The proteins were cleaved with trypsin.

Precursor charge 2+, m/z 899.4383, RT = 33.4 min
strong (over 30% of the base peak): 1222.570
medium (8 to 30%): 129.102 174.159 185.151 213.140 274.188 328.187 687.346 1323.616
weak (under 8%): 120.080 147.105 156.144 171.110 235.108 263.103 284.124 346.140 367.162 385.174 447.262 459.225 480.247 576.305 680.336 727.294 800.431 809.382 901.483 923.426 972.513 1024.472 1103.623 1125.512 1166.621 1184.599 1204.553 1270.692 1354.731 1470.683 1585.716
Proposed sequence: LVDFTPTTNEQYDVR
Match probability: 99%
Molecular formula: C79H120N20O28
Error: +2.2 ppm
Intensity explained: 55%
Cleavages seen: 10 of 14
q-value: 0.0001
Observed mass: 1796.862 Da
Fragment assignments: [(120.080, "imm. F"), (235.108, "internal DF-CO"), (263.103, "internal DF"), (274.188, "y2"), (328.187, "b3"), (576.305, "b5"), (680.336, "y5"), (809.382, "y6"), (923.426, "y7"), (1024.472, "y8"), (1125.512, "y9"), (1204.553, "y10-H2O"), (1222.570, "y10"), (1323.616, "y11"), (1470.683, "y12"), (1585.716, "y13")]